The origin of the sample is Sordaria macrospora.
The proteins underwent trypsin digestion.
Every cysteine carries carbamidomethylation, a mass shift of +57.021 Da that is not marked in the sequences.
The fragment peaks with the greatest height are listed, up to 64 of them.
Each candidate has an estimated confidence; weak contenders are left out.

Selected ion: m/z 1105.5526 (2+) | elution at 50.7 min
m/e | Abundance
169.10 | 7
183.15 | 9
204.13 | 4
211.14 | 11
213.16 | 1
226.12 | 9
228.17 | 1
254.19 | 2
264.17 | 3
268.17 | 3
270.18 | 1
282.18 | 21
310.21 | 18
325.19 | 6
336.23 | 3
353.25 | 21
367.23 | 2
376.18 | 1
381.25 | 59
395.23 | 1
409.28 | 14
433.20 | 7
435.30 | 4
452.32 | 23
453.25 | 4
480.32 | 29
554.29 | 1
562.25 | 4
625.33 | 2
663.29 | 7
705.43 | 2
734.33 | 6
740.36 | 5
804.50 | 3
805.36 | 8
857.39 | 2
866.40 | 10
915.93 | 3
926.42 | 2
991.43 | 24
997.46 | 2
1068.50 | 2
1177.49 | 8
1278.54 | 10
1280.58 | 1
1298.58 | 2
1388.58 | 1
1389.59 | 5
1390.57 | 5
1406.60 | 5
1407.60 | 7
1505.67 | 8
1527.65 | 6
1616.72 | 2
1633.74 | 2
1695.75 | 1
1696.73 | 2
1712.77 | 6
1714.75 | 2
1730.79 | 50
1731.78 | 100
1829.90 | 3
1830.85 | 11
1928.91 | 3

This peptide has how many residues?
Number of residues: 23.

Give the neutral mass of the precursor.
Neutral mass = 2 × (m/z − 1.00728) = 2209.091 Da.

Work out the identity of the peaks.
204.13 -> y2 +GK | 376.18 -> y4 +GD | 433.20 -> y5 +G | 562.25 -> y6 +E | 663.29 -> y7 +T | 734.33 -> y8 +A | 805.36 -> y9 +A | 991.43 -> y11 +GE | 1177.49 -> y13 +AD | 1278.54 -> y14 +T | 1406.60 -> y15 +Q | 1505.67 -> y16 +V | 1633.74 -> y17 +Q | 1730.79 -> y18 +P | 1928.91 -> y20 +VV | 169.10 -> b2 +AP | 282.18 -> b3 +I | 381.25 -> b4 +V | 480.32 -> b5 +V | 705.43 -> b7 +PQ | 804.50 -> b8 +V | 1389.59 -> y15-NH3 | 1712.77 -> y18-H2O | 857.39 -> y18-NH3^2 | 264.17 -> b3-H2O | 254.19 -> a3 | 353.25 -> a4 | 452.32 -> a5 | 183.15 -> int PI-CO | 211.14 -> int PI | 213.16 -> int IV | 226.12 -> int PQ | 310.21 -> int PIV | 325.19 -> int VPQ | 409.28 -> int PIVV | 453.25 -> int PQVQ | 554.29 -> int PQVQT | 625.33 -> int PQVQTA | 1407.60 -> y15 M+1 | 1731.78 -> y18 M+1

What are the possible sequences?
1) APIVVPQVQTADGEAATEGGDGK (very strong, 99%)

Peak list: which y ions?
y2, y4, y5, y6, y7, y8, y9, y11, y13, y14, y15, y16, y17, y18 and y20.